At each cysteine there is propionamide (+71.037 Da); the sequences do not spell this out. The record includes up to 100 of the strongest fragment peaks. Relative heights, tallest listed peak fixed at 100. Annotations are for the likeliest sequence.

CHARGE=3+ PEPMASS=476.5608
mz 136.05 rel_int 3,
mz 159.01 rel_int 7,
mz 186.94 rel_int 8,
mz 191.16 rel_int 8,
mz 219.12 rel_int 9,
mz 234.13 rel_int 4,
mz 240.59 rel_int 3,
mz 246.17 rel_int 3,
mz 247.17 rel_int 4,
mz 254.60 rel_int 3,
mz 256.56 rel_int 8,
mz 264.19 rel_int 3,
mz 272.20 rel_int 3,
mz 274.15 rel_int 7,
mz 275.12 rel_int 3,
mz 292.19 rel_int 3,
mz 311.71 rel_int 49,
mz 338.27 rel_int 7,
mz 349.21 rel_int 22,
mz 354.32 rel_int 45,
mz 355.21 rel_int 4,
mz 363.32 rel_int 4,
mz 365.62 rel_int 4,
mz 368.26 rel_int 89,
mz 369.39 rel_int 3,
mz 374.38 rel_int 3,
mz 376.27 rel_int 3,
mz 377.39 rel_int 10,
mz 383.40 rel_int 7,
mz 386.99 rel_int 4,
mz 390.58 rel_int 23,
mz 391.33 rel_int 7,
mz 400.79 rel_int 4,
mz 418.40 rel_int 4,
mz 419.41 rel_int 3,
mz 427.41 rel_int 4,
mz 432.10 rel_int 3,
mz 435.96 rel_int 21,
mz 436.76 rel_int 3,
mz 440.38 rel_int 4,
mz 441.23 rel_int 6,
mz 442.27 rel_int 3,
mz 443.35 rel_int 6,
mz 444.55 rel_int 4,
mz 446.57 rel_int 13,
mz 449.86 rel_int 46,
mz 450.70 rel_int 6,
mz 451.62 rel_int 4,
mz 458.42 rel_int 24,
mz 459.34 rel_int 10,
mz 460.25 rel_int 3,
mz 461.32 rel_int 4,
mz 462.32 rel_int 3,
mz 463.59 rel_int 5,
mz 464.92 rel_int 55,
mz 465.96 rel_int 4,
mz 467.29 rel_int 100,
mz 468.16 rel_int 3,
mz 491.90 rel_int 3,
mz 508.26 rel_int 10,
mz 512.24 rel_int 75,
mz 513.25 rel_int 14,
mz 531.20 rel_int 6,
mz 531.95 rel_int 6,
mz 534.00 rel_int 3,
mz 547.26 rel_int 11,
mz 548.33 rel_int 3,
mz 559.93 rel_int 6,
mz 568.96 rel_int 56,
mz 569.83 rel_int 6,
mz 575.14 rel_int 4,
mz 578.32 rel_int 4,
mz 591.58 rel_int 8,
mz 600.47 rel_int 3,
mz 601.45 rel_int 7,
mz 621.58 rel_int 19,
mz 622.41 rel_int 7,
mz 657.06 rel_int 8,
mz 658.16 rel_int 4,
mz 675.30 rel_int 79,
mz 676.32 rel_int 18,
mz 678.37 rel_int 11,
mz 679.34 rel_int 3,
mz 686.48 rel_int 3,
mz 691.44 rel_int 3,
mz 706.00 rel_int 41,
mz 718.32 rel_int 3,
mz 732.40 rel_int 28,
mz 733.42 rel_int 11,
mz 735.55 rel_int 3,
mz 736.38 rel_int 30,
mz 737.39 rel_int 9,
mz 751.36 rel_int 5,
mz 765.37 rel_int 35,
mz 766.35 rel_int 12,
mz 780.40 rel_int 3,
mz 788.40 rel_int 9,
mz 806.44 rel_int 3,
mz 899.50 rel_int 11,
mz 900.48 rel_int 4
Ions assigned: y(3) +SSR at 349.21, y(4) +Y at 512.24, y(5) +Y at 675.30, y(6) +I at 788.40, y(9)(2+) +PHN at 568.96, b(2) +QY at 292.19, b(6)(2+) at 377.39, b(4)-H2O at 508.26, b(5)-H2O(2+) at 311.71, b(6)-H2O(2+) at 368.26, b(7)-H2O(2+) at 449.86, immonium Y at 136.05, y(4) isotope at 513.25, y(5) isotope at 676.32
Sequence: QYPHNIYYSSR (confidence 0.98)
Modified residues: none | Monoisotopic mass: 1426.6630 Da | Precursor error: -1.7 ppm | Bonds covered: 5 of 10

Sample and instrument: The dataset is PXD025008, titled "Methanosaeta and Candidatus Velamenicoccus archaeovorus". Experimental condition: run type: fraction series; organism: Methanosaeta and Candidatus Velamenicoccus archaeovorus (enrichment culture); material: cells; medium: methanogenic medium with limonene as carbon source; extract: 10 000 S pellet (10kS cells); fraction: gel slice 02. Protease for the digest: trypsin. Acquisition details: instrument LTQ Orbitrap Velos, fragmentation CID. Fragments were measured at unit resolution, so match them within 0.5 m/z.